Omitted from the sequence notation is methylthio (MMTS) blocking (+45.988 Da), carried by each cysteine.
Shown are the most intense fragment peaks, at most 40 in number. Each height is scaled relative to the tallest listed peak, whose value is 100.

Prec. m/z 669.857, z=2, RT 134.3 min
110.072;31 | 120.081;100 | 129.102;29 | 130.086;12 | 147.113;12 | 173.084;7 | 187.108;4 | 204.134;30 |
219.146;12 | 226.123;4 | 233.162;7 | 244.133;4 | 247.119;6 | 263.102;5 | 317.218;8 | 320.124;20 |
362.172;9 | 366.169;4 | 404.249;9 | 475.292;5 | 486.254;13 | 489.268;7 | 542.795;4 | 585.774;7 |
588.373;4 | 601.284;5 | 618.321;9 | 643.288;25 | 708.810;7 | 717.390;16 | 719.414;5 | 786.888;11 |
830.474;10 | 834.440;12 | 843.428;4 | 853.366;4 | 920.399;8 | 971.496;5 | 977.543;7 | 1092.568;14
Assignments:
- 618.321: y5
- 717.390: y6 +V
- 830.474: y7 +L
- 977.543: y8 +F
- 1092.568: y9 +D
- 362.172: b3 +VFD
- 489.268: internal FLVE
- 120.081: immonium F
Plausible peptides:
* VFDFLVESINR (0.99)
Calculated mass: 1337.6980 Da; Cleavages seen: 5 of 10; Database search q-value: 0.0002; Observed mass: 1337.699 Da; Residues whose order the peaks leave open: V1-F2, E7-R11

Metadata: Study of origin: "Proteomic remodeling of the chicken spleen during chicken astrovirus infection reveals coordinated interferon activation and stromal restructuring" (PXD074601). The specimen is from Gallus gallus. Conditions of this sample: strain: specific-pathogen-free White Leghorn; material: spleen; time: 4 days post-infection. Protease for the digest: trypsin. Data were collected on Q Exactive.